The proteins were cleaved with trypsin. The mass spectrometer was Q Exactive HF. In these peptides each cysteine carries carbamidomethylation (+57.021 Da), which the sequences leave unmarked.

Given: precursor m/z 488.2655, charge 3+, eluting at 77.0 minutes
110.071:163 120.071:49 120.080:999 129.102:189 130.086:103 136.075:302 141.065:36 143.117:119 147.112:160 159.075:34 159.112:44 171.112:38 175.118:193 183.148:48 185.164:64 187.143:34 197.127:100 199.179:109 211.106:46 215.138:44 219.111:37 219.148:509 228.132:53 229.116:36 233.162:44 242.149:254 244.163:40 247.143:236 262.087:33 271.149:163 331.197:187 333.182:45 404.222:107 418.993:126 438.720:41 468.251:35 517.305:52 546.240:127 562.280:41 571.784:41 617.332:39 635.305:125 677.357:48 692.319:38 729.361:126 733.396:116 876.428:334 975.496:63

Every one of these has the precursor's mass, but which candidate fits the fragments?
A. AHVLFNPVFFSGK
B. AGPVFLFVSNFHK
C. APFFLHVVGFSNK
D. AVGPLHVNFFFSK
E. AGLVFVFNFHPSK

Answer: E (AGLVFVFNFHPSK). Matched fragment ions of the b and y series: 1 for A, 1 for B, 1 for C, 4 for D and 8 for E.

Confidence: confident, 99%
Fragment annotation: 110.07 -> imm(H) | 120.08 -> imm(F) | 129.10 -> y1-H2O | 130.09 -> y1-NH3 | 143.12 -> internal GL-CO | 147.11 -> y1 | 171.11 -> internal GL | 219.15 -> internal VF-CO | 242.15 -> b3 | 247.14 -> internal VF | 331.20 -> y3 | 438.72 -> y7++ | 468.25 -> y4 | 546.24 -> internal FNFH | 729.36 -> y6 | 876.43 -> y7 | 975.50 -> y8